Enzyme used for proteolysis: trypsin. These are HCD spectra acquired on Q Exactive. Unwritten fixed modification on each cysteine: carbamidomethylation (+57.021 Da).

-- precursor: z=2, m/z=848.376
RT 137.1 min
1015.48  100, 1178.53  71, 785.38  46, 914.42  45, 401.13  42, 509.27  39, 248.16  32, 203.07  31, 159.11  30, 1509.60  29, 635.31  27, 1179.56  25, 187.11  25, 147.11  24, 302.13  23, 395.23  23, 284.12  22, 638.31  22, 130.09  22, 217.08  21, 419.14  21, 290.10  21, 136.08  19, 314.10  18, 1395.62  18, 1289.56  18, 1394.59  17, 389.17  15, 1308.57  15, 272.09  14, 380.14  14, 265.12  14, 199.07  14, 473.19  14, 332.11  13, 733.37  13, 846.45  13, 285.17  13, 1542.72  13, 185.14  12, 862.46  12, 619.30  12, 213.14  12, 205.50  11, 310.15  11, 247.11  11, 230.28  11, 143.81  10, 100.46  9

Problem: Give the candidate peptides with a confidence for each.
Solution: VSDSEYTEFENFTK (0.99)

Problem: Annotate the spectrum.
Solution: y1-NH3 = 130.09, imm. Y = 136.08, y1 = 147.11, a2 = 159.11, b2 = 187.11, internal SE-H2O = 199.07, internal SD = 203.07, internal SE = 217.08, internal YT-H2O = 247.11, y2 = 248.16, internal YT = 265.12, internal SDS-H2O = 272.09, b3-H2O = 284.12, internal SDS = 290.10, b3 = 302.13, internal DSE-H2O = 314.10, internal DSE = 332.11, internal SEY = 380.14, b4 = 389.17, y3 = 395.23, internal SDSE = 419.14, y4 = 509.27, y5 = 638.31, y6 = 785.38, y7 = 914.42, y8 = 1015.48, y9 = 1178.53, y10-H2O = 1289.56

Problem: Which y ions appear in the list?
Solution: y1, y2, y3, y4, y5, y6, y7, y8 and y9.

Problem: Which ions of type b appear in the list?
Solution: b2, b3 and b4.

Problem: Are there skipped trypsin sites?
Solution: No missed cleavages.